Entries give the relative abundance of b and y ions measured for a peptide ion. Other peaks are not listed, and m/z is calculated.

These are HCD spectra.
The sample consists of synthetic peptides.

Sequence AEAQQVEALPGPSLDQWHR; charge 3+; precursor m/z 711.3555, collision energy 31
175.119=0.074 = y1,201.087=0.299 = b2,272.124=0.076 = b3,312.178=0.045 = y2,400.183=0.058 = b4,
427.717=0.013 = y6^2+,471.233=0.013 = y7^2+,498.257=0.047 = y3,519.759=0.229 = y8^2+,528.241=0.055 = b5,
548.270=0.131 = y9^2+,596.797=1.000 = y10^2+,626.316=0.127 = y4,627.310=0.100 = b6,653.339=0.108 = y11^2+,
688.857=0.013 = y12^2+,741.343=0.095 = y5,753.378=0.032 = y13^2+,756.352=0.033 = b7,802.913=0.025 = y14^2+,
827.389=0.043 = b8,854.427=0.051 = y6,866.942=0.010 = y15^2+,940.473=0.016 = b9,941.459=0.059 = y7,
966.490=0.014 = y17^2+,1038.512=0.113 = y8,1095.533=0.135 = y9,1192.586=0.586 = y10,1305.670=0.022 = y11,
1376.707=0.015 = y12,1505.750=0.015 = y13,1506.743=0.010 = b15

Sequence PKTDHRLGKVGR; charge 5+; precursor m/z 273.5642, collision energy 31
166.108=0.022 = y3^2+,175.119=0.220 = y1,221.618=0.015 = b4^2+,226.155=0.045 = b2,230.156=0.013 = y4^2+,
232.140=1.000 = y2,245.801=0.022 = b6^3+,258.666=0.017 = y5^2+,308.195=0.245 = y8^3+,331.209=0.395 = y3,
346.537=0.034 = y9^3+,368.198=0.024 = b6^2+,380.220=0.022 = y10^3+,393.259=0.110 = y7^2+,459.304=0.031 = y4,
461.788=0.172 = y8^2+,516.325=0.068 = y5,519.302=0.023 = y9^2+,629.409=0.039 = y6

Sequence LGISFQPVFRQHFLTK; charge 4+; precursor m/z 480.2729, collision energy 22
147.113=0.011 = y1,171.113=0.141 = b2,248.160=0.005 = y2,284.197=0.030 = b3,361.245=0.012 = y3,
371.229=0.035 = b4,424.912=0.114 = y10^3+,465.269=0.003 = y7^2+,467.598=0.010 = y11^3+,470.926=0.004 = b12^3+,
508.313=0.010 = y4,516.621=0.064 = y12^3+,518.297=0.051 = b5,538.804=0.073 = y8^2+,545.632=0.294 = y13^3+,
573.327=0.003 = b10^2+,583.326=0.168 = y14^3+,588.338=0.030 = y9^2+,591.326=0.003 = b15^3+,602.333=0.160 = y15^3+,
636.864=1.000 = y10^2+,637.356=0.739 = b11^2+,646.356=0.021 = b6,700.893=0.160 = y11^2+,774.428=0.125 = y12^2+,
817.944=0.416 = y13^2+

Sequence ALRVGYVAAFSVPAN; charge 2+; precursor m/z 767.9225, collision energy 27
133.061=0.055 = y1,204.098=0.055 = y2,301.151=1.000 = y3,341.230=0.009 = b3,400.219=0.030 = y4,
415.748=0.018 = b8^2+,451.266=0.042 = b9^2+,524.801=0.030 = b10^2+,568.317=0.030 = b11^2+,634.320=0.017 = y6,
660.383=0.011 = b6,701.896=0.023 = b14^2+,759.451=0.040 = b7,830.488=0.049 = b8,901.525=0.087 = b9,
1048.594=0.060 = b10,1135.626=0.068 = b11,1234.694=0.789 = b12

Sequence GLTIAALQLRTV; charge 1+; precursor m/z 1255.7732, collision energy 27
527.319=0.417 = b6,616.378=0.274 = y5,640.403=0.662 = b7,768.461=0.385 = b8,881.545=0.569 = b9,
1037.647=1.000 = b10

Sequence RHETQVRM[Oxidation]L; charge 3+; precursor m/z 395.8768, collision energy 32
132.102=0.037 = y1,147.587=0.401 = b2^2+,212.109=0.351 = b3^2+,262.632=0.176 = b4^2+,279.137=0.021 = y2,
294.167=1.000 = b2,326.662=0.076 = b5^2+,376.196=0.024 = b6^2+,423.210=0.330 = b3,435.238=0.178 = y3,
454.246=0.176 = b7^2+,524.258=0.192 = b4,527.764=0.031 = b8^2+,534.307=0.262 = y4,652.316=0.117 = b5,
662.365=0.127 = y5,751.385=0.015 = b6,763.413=0.043 = y6

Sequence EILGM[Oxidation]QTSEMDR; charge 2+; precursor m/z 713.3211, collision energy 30
175.119=0.241 = y1,243.134=0.668 = b2,290.146=0.106 = y2,356.218=0.044 = b3,413.239=0.024 = b4,
421.186=0.213 = y3,433.687=0.015 = y7^2+,507.205=0.175 = y8^2+,535.716=0.100 = y9^2+,550.229=0.172 = y4,
592.258=0.447 = y10^2+,637.261=0.564 = y5,648.800=0.024 = y11^2+,738.309=0.713 = y6,866.367=0.764 = y7,
1013.403=0.217 = y8,1070.424=1.000 = y9,1183.508=0.382 = y10